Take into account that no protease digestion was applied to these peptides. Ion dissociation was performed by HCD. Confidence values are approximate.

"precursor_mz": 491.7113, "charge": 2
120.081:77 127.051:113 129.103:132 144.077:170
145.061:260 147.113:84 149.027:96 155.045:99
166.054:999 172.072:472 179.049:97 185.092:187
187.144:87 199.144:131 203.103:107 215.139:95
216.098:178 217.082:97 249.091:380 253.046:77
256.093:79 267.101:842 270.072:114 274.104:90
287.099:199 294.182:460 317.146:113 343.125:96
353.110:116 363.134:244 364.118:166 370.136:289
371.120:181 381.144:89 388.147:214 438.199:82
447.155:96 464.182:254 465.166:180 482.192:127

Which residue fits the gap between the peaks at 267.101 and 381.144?
Peak-to-peak difference 114.043; matches asparagine (N), residue mass 114.043.

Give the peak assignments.
y1 +M[Oxidation]	166.054
y2 +T	267.101
y3 +N	381.144
y4 +T	482.192
b2 +NG	172.072
b3 +D	287.099
b4 +T	388.147
y2-CH4SO	203.103
y2-H2O	249.091
y3-CH4SO	317.146
y3-H2O	363.134
y3-NH3	364.118
y4-H2O	464.182
y4-NH3	465.166
b2-NH3	155.045
b3-NH3	270.072
b4-H2O	370.136
b4-NH3	371.120
a2	144.077
int. TI-CO	187.144
int. TI	215.139
int. TN	216.098
int. DT	217.082
int. GDT-H2O	256.093
int. GDT	274.104

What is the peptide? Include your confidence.
1. NGDTITNTM[Oxidation], probability 0.99

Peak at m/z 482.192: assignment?
The peak at m/z 482.192 belongs to y4, i.e. the last 4 residues (TNTM), charge 1+.